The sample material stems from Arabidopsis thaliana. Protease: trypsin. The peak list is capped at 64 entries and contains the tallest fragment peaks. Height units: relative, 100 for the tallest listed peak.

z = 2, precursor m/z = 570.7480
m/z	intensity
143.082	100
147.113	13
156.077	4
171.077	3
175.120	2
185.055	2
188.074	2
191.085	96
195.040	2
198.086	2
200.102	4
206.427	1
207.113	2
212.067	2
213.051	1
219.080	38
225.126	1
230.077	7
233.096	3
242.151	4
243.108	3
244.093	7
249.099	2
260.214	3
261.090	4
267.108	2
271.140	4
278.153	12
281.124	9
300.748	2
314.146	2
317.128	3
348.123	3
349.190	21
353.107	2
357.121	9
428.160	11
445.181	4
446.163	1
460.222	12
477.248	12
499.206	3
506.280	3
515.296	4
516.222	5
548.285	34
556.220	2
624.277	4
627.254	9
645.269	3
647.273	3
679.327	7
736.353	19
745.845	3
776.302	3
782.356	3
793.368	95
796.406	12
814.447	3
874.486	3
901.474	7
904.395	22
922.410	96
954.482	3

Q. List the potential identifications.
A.
- SMEGGMAQAMK, very strong, 99%

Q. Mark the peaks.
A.
mz,ion
147.113,y1
191.085,a2
200.102,internal AQ
219.080,b2
233.096,internal ME-28
244.093,internal EGG
261.090,internal ME
271.140,internal AQA
278.153,y2
317.128,internal GGMA
348.123,b3
349.190,y3
460.222,y4-17
477.248,y4
548.285,y5
679.327,y6
736.353,y7
793.368,y8
904.395,y9-18
922.410,y9

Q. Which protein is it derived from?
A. Nucleic acid-binding protein (MGN6.19, F4JXC2), residues 307 to 317; number of other genes with the same peptide: 4.